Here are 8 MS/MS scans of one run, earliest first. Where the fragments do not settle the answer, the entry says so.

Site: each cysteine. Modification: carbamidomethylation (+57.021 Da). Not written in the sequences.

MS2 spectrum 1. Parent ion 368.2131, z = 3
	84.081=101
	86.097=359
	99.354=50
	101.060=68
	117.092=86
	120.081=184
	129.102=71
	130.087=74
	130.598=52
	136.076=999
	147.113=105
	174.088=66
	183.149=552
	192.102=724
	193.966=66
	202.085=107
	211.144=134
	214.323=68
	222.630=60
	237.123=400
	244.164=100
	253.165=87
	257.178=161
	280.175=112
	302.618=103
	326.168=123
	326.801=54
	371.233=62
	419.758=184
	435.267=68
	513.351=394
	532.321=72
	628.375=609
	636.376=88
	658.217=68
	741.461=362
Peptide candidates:
- YTPLDLRPK (firm)
What each peak is:
84.081 immonium K-17
86.097 immonium L/I
129.102 y1-18
130.087 y1-17
136.076 immonium Y
147.113 y1
183.149 internal-PL-28
211.144 internal-PL
237.123 a2
244.164 y2
257.178 y4(2+)
280.175 y7(3+)
326.168 internal-PLD
371.233 y6(2+)
419.758 y7(2+)
513.351 y4
628.375 y5
741.461 y6

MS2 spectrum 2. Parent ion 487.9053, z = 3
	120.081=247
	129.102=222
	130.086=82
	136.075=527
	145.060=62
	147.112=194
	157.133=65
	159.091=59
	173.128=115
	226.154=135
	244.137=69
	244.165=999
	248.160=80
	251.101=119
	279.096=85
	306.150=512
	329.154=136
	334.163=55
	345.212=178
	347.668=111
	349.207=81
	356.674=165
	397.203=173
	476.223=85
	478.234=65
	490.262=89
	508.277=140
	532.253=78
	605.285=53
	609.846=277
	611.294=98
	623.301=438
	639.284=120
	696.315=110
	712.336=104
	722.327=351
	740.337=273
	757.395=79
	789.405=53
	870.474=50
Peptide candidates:
- GDRFYTVDYTPK (firm)
What each peak is:
120.081 immonium F
129.102 y1-18
130.086 y1-17
136.075 immonium Y
145.060 a2
147.112 y1
226.154 y2-18
244.165 y2
251.101 internal-DY-28
279.096 internal-DY
329.154 b3
345.212 y3
476.223 b4
490.262 y4-18
508.277 y4
605.285 y5-18
611.294 a5
623.301 y5
639.284 b5
712.336 a6
722.327 b6-18
740.337 b6

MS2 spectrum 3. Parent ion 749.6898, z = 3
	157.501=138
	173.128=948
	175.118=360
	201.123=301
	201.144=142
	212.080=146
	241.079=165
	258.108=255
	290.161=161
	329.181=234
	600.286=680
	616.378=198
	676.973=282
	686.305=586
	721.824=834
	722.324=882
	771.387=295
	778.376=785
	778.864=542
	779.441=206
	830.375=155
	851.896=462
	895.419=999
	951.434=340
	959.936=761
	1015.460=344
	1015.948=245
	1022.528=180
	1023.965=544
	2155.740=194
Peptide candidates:
- SLQESFIAGDTYETSTRGER (good)
What each peak is:
173.128 a2
175.118 y1
201.123 b2
258.108 internal-QE
329.181 b3
600.286 y10(2+)
686.305 y12(2+)
721.824 y13(2+)
722.324 y13(2+) M+1
778.376 y14(2+)
851.896 y15(2+)
895.419 y16(2+)
951.434 y17-17(2+)
959.936 y17(2+)
1015.460 y18-17(2+)
1023.965 y18(2+)

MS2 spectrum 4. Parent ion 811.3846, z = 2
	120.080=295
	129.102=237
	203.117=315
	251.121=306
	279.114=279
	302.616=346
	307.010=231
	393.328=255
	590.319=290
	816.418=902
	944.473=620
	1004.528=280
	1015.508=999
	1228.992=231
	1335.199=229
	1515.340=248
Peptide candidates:
- FMNDVAGAPELGTSGR (good)
What each peak is:
120.080 immonium F
251.121 a2
279.114 b2
590.319 y6
816.418 y8
944.473 y10
1015.508 y11

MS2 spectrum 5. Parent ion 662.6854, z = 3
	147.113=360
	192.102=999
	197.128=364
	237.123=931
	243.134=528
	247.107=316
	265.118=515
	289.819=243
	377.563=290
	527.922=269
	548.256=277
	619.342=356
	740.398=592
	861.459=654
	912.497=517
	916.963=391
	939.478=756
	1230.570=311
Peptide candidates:
- YTLELEGLKGAVSTETFK (good)
What each peak is:
147.113 y1
237.123 a2
243.134 internal-LE
247.107 b2-18
265.118 b2
619.342 y12(2+)
939.478 y9

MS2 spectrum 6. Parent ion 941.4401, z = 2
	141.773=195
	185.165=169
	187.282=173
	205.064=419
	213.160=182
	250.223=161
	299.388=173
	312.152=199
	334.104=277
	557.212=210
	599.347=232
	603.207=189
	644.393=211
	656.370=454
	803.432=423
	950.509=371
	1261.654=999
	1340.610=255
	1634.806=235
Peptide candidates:
- M[Oxidation]GEGTEPDVFFGPLQNK (good)
What each peak is:
205.064 b2
312.152 internal-PDV
334.104 b3
599.347 y5
603.207 b6-18
656.370 y6
803.432 y7
950.509 y8
1261.654 y11

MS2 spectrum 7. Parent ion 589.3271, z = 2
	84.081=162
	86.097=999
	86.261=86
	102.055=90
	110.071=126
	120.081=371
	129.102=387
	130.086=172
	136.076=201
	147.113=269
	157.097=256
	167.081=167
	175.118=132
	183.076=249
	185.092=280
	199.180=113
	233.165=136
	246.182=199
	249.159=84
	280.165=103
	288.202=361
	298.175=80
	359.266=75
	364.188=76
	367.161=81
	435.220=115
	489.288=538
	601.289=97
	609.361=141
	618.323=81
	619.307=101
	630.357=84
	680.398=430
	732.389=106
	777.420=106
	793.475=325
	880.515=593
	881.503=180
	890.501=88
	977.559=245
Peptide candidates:
- [Acetyl]-SAPSLASYIVK (firm)
What each peak is:
84.081 immonium K-17
86.097 immonium L/I
102.055 a1
129.102 y1-18
130.086 y1-17
136.076 immonium Y
147.113 y1
157.097 internal-PS-28
167.081 internal-PS-18
183.076 b2-18
185.092 internal-PS
246.182 y2
280.165 internal-PSL-18
298.175 internal-PSL
359.266 y3
364.188 internal-SYI
367.161 b4-18
489.288 y9(2+)
609.361 y5
619.307 internal-PSLASY
680.398 y6
793.475 y7
880.515 y8
977.559 y9

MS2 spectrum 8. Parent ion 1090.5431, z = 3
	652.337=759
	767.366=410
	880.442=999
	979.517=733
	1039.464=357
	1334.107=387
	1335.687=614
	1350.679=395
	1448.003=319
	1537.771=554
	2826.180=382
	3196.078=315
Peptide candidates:
- ELKGAYVYLASDASTYTTGADLVIDGGYTVR (tentative)
What each peak is:
652.337 y6
767.366 y7
880.442 y8
979.517 y9
1335.687 y13
1537.771 y15

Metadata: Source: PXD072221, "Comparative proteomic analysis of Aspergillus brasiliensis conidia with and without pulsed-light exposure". The sample under study is from Aspergillus brasiliensis CBS 101740. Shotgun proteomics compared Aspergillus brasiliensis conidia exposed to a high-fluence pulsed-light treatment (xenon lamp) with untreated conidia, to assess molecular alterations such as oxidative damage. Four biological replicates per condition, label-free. Experimental condition: strain: CBS 101740; material: conidia; treatment: pulsed light; dose: 1.24 J/cm2. Proteins were cut into peptides with trypsin. Analysis was carried out on Q Exactive HF.